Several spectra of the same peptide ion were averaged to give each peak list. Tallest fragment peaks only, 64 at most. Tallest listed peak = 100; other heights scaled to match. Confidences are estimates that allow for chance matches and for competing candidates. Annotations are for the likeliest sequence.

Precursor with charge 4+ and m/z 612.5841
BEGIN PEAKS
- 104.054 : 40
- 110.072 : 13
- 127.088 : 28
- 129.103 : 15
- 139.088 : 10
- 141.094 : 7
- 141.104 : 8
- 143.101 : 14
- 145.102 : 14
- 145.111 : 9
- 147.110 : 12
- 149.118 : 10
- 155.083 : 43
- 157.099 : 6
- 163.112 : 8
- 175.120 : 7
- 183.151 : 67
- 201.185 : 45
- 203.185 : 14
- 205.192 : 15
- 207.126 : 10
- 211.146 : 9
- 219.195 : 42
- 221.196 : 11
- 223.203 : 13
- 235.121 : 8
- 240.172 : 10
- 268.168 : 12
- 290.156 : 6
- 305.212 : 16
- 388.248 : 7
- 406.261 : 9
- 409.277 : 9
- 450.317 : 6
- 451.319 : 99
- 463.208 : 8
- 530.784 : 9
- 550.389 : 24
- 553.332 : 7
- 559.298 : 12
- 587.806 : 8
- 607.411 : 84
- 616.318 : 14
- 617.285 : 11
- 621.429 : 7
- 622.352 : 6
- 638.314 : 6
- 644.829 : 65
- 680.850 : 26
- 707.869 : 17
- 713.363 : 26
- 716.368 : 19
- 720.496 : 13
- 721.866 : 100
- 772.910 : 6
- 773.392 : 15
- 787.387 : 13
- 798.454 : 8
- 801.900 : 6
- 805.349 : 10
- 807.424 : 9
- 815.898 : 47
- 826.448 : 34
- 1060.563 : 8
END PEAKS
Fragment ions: 721.866 b12++; 451.319 y1; 607.411 y3; 183.151 internal IP-CO; 644.829 b10++; 815.898 b14++; 155.083 internal GP; 104.054 immonium M; 826.448 b4; 127.088 internal GP-CO; 713.363 b3; 550.389 y2; 305.212 tag ion; 129.103 internal GV-CO; 616.318 b9++; 720.496 y4; 110.072 immonium H; 787.387 b13++; 268.168 internal GPI; 559.298 b7++; 207.126 internal PH-CO; 530.784 b6++; 406.261 b1; 409.277 y5++; 211.146 internal IP; 1060.563 b6; 235.121 internal PH; 463.208 internal PHGGGG; 587.806 b8++; 798.454 a4; 553.332 b2; 157.099 internal GV
Suggested sequence: (itraq8)-TFC(cam)IPHGGGGPGMGPIGVK(itraq8), probability 0.99
Calculated mass: 2446.3075 Da
Explained intensity: 68%
Cleavages seen: 16 of 18
Protein's organism: Escherichia coli
Order not fixed by the main ion series: P5-H6, P11-G12

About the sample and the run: The origin of the sample is Escherichia coli. Dissociation method: HCD.